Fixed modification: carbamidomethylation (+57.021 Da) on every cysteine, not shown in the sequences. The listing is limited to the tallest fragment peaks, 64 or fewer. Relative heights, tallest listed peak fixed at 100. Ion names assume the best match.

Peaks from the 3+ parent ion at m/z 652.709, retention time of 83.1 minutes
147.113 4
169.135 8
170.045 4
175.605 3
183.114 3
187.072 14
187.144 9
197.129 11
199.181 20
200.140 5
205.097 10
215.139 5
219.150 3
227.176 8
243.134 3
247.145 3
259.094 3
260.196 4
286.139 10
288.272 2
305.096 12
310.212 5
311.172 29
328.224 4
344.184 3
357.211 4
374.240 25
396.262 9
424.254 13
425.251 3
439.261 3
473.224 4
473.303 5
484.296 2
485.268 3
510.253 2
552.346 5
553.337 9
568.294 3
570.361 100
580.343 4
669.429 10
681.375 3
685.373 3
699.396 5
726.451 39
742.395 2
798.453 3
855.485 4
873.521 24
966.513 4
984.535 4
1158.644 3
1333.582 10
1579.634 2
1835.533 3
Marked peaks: 147.113 y1; 260.196 y2; 374.240 y3; 473.303 y4; 570.361 y5; 669.429 y6; 726.451 y7; 873.521 y8; 1158.644 y11; 227.176 b2; 328.224 b3; 699.396 b6; 798.453 b7; 855.485 b8; 984.535 b9; 357.211 y3-NH3; 553.337 y5-NH3; 685.373 y13-NH3 2+; 310.212 b3-H2O; 552.346 b5-H2O; 681.375 b6-H2O; 966.513 b9-H2O; 199.181 a2; 169.135 VP-CO internal; 187.072 GE internal; 187.144 LT-CO internal; 197.129 VP internal; 205.097 FG internal; 215.139 LT internal; 219.150 VF-CO internal; 243.134 LE internal; 247.145 VF internal; 259.094 EE internal; 286.139 EVG internal; 311.172 PVN internal; 344.184 TLE internal; 424.254 PVNL internal; 473.224 TLEE internal
Possible peptides:
  LLTLEEVGEVFGVPVNLK: 0.99
Calculated monoisotopic mass: 1955.0979 Da
Protein match: Translin (SMACR_06546, A0A8S8ZUJ5)
Taxon: Sordaria macrospora

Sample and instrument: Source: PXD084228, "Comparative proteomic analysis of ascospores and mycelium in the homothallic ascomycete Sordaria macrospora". Sample organism: Sordaria macrospora. Sample conditions: genotype: wild type; medium: SWG medium. The protein sample was treated with trypsin for digestion. Fragmentation was carried out by HCD, with Q Exactive HF as the instrument.